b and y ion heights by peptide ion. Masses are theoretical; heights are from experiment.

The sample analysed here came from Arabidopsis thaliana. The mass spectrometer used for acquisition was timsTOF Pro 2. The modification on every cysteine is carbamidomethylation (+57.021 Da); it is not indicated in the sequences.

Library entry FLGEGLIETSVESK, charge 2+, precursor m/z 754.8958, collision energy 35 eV
462.256 95 y4
504.245 34 b5
650.336 100 y6
730.413 28 b7
779.378 57 y7
892.462 25 y8
1005.546 76 y9
1062.568 58 y10
1191.610 50 y11
1248.632 92 y12

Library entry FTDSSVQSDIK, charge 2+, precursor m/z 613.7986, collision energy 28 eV
249.123 82 b2
364.150 40 b3
462.256 73 y4
538.214 95 b5
590.314 52 y5
689.383 38 y6
776.415 14 y7
863.447 66 y8
967.400 40 b9
978.474 62 y9
1079.521 100 y10

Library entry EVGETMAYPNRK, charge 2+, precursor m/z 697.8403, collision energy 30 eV
514.310 48 y4
516.230 73 b5
677.373 90 y5
748.410 100 y6
879.451 45 y7
980.498 93 y8
1166.562 60 y10

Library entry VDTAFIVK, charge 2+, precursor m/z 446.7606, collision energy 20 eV
359.265 80 y3
387.187 95 b4
506.334 20 y4
577.371 53 y5
678.419 100 y6
793.445 60 y7

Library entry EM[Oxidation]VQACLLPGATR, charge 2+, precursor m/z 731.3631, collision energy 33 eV
276.167 94 y2
277.085 19 b2
376.154 77 b3
501.278 73 y5
504.212 84 b4
614.362 62 y6
727.446 94 y7
735.280 100 b6
848.364 59 b7
887.477 44 y8
958.514 93 y9
961.448 86 b8
1086.572 27 y10
1185.641 35 y11

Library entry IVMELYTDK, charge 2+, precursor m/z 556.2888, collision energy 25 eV
213.160 67 b2
344.200 80 b3
363.187 100 y3
526.251 54 y4
639.335 21 y5
768.377 45 y6
850.438 13 b7
899.418 84 y7
998.486 12 y8

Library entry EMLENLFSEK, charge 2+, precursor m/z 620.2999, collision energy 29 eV
374.174 73 b3
503.217 100 b4
510.256 98 y4
623.340 83 y5
737.383 55 y6
866.425 73 y7
877.412 58 b7
979.509 35 y8
1110.550 46 y9

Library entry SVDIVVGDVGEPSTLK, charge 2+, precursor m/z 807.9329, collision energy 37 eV
302.135 8 b3
415.219 67 b4
514.287 53 b5
545.329 77 y5
613.356 71 b6
670.377 29 b7
731.393 39 y7
830.462 67 y8
941.494 32 b10
945.489 43 y9
1002.510 71 y10
1101.579 74 y11
1200.647 100 y12
1313.731 52 y13
1468.753 35 b15

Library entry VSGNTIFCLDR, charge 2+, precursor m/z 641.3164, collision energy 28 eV
563.261 43 y4
572.304 100 b6
710.329 58 y5
823.413 81 y6
879.403 80 b8
924.461 65 y7
1038.504 48 y8
1095.525 66 y9
1182.557 72 y10

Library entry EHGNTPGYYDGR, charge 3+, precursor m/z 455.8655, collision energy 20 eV
267.109 11 b2
337.151 11 y5++
347.167 40 y3
414.188 71 y7++
428.683 52 b8++
438.173 42 b4
510.215 51 b9++
510.231 93 y4
539.221 100 b5
596.239 48 b11++
673.294 55 y5
693.295 79 b7
730.315 74 y6
827.368 67 y7
856.358 22 b8

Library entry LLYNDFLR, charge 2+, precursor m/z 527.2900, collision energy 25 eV
435.271 67 y3
504.282 66 b4
550.298 41 y4
664.341 100 y5
827.405 83 y6
940.489 48 y7